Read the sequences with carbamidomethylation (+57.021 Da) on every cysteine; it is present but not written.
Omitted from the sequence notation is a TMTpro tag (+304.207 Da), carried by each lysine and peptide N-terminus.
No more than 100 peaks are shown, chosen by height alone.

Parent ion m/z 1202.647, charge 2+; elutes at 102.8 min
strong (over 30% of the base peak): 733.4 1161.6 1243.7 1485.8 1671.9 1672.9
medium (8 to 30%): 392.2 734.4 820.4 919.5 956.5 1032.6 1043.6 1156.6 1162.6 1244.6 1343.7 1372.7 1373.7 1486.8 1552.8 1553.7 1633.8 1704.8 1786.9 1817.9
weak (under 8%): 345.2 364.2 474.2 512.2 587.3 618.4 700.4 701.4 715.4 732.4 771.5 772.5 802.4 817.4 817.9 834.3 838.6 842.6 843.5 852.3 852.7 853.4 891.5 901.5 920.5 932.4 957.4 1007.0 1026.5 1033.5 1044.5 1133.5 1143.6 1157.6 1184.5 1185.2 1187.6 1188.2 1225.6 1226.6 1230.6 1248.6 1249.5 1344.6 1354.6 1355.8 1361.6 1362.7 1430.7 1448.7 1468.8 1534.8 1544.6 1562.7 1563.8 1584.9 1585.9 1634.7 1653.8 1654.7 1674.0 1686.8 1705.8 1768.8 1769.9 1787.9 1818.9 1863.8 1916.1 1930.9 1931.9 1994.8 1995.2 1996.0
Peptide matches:
- SPEDSVLESLSNAALLEAVR, almost certain
Modified residues: only the fixed ones; Calculated monoisotopic mass: 2403.2818 Da; Explained intensity: 90%; Bond coverage: 17 of 19; Neutral mass: 2403.279 Da; Order not fixed by the main ion series: A18-R20
Fragment ions: y3 = 345.2, a1 = 364.2, b1 = 392.2, y4 = 474.2, y5 = 587.3, b3 = 618.4, y6 = 700.4, y6+i = 701.4, b4-18 = 715.4, b4 = 733.4, b4+i = 734.4, y7 = 771.5, y7+i = 772.5, b5-18 = 802.4, b5 = 820.4, y8 = 842.6, y8+i = 843.5, a6 = 891.5, b6-18 = 901.5, b6 = 919.5, b6+i = 920.5, y9 = 956.5, y9+i = 957.4, y19(2+) = 1007.0, b7 = 1032.6, b7+i = 1033.5, y10 = 1043.6, y10+i = 1044.5, a8 = 1133.5, y11 = 1156.6, y11+i = 1157.6, b8 = 1161.6, b8+i = 1162.6, y12-18 = 1225.6, b9-18 = 1230.6, y12 = 1243.7, y12+i = 1244.6, b9 = 1248.6, b9+i = 1249.5, b10-18 = 1343.7, b10-18+i = 1344.6, y13-17 = 1355.8, b10 = 1361.6, b10+i = 1362.7, y13 = 1372.7, y13+i = 1373.7, b11-18 = 1430.7, b11 = 1448.7, y14-17 = 1468.8, y14 = 1485.8, y14+i = 1486.8, a12 = 1534.8, b12 = 1562.7, b12+i = 1563.8, y15 = 1584.9, y15+i = 1585.9, b13 = 1633.8, b13+i = 1634.7, y16-18 = 1653.8, y16-18+i = 1654.7, y16 = 1671.9, y16+i = 1672.9, b14-18 = 1686.8, b14 = 1704.8, b14+i = 1705.8, y17-18 = 1768.8, y17 = 1786.9, y17+i = 1787.9, b15 = 1817.9, b15+i = 1818.9, y18 = 1916.1, b16 = 1930.9, b16+i = 1931.9, y19-17 = 1996.0

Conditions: The material is from Streptomyces formicae. Sample details: material: whole-cell biomass; medium: SFM agar; time: 5 days growth. Proteins were cut into peptides with trypsin. The measurements used Orbitrap Eclipse as the mass spectrometer and CID for fragmentation. Fragment m/z values are accurate only to about 0.5.